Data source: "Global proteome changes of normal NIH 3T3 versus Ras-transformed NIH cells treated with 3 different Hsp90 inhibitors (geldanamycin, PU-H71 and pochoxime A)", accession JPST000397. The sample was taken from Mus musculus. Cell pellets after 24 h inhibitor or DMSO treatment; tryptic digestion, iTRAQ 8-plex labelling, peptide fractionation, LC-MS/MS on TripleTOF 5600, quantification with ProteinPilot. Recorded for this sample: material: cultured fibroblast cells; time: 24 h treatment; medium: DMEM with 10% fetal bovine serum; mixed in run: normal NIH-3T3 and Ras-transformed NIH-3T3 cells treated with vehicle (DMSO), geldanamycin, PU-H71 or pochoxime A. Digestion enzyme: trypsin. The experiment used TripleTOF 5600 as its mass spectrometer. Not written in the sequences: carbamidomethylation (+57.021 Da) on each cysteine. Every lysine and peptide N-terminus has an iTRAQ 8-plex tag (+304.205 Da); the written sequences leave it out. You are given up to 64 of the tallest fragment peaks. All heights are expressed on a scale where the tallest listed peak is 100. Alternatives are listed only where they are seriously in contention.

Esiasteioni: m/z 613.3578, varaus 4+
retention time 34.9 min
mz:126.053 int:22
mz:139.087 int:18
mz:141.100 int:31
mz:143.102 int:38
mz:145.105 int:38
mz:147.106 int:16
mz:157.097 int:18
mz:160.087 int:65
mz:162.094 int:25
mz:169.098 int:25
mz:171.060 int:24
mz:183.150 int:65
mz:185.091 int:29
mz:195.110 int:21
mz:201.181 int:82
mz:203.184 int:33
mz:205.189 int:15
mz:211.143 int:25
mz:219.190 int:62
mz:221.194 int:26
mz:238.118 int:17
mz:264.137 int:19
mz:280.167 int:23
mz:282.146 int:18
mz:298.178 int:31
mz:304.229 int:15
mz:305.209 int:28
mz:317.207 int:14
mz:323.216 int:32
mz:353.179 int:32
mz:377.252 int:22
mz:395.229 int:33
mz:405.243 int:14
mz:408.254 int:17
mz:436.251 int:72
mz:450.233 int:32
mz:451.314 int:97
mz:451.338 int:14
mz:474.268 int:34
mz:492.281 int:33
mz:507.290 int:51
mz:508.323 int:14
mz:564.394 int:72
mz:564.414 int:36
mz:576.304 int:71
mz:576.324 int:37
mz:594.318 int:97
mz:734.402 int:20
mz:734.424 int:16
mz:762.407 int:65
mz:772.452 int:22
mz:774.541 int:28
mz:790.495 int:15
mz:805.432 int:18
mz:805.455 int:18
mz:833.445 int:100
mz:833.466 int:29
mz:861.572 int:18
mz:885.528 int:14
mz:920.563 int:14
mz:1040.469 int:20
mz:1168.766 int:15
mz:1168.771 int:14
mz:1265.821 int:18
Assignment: MASPAAPSPAPPPISPIIK, probability 99%
Monoisotopic mass: 2449.4228 Da
Share of listed intensity explained: 44%
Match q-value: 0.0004
Protein's organism: Mus musculus
Explained peaks: {"833.45": "b(6)", "451.31": "y(1)", "594.32": "b(3)", "564.39": "y(2)", "436.25": "b(1)", "576.30": "b(3)-H2O", "762.41": "b(5)", "507.29": "b(2)", "395.23": "int PPIS", "492.28": "int PPPIS", "450.23": "int PSPAP", "353.18": "int APSP", "774.54": "y(4)", "305.21": "tag ion", "861.57": "y(5)", "1265.82": "y(9)", "805.46": "a(6)", "282.15": "int PSP", "408.25": "a(1)", "1168.77": "y(8)", "920.56": "y(16)-NH3++"}